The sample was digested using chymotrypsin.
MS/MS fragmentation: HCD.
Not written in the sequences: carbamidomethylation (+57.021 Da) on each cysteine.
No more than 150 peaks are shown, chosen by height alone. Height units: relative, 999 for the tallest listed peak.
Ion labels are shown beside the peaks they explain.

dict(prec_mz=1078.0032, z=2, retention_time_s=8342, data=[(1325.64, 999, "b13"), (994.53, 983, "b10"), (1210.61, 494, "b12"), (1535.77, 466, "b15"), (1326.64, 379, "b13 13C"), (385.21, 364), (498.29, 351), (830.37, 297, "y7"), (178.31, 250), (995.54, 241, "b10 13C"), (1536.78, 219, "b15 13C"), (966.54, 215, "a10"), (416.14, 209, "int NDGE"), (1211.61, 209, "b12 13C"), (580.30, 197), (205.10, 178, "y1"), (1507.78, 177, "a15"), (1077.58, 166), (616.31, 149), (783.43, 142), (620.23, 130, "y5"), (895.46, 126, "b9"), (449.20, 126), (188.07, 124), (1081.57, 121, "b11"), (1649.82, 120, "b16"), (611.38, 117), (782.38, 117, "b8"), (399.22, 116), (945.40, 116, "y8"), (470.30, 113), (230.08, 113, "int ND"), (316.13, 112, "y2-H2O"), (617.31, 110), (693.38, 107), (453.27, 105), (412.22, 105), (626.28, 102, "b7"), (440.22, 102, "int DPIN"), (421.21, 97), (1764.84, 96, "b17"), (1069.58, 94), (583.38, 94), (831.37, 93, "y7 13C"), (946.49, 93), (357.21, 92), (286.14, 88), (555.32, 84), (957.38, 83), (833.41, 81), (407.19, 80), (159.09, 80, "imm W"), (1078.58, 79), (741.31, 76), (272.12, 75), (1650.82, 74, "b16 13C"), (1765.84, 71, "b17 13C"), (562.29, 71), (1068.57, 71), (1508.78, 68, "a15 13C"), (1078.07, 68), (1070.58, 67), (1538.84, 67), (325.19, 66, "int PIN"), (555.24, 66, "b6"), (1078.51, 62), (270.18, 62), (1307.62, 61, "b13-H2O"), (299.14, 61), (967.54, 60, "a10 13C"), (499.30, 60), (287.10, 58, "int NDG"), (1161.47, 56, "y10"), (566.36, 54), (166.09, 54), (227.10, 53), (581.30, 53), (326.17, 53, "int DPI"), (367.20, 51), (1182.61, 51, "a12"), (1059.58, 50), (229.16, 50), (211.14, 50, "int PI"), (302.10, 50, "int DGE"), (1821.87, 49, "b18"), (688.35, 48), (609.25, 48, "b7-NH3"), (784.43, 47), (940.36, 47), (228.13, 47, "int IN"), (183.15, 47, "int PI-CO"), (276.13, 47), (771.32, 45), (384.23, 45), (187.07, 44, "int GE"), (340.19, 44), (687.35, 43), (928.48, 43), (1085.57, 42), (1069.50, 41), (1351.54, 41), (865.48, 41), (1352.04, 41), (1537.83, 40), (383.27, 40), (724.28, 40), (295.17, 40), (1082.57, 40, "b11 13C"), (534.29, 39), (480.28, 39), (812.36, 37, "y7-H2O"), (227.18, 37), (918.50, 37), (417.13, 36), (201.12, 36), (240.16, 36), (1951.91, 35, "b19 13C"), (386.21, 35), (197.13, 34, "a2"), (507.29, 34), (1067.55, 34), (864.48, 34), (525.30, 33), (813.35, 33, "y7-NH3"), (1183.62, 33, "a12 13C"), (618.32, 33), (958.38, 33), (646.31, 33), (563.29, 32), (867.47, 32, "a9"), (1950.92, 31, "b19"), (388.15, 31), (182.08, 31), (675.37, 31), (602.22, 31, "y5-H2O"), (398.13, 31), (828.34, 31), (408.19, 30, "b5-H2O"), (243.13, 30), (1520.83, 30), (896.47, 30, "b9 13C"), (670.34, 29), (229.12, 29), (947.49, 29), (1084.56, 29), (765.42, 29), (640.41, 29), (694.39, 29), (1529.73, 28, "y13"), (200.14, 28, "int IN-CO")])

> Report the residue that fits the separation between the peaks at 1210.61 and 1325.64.
The spacing of 115.03 matches aspartate (D), whose residue mass is 115.03.

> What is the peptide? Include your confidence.
[Gln->pyro-Glu]-QLGSGEARLVSEDPINDGEW
ID confidence: high, 99%
Runners-up: -

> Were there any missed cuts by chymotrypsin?
Count: 2. Location: after L2 and L9.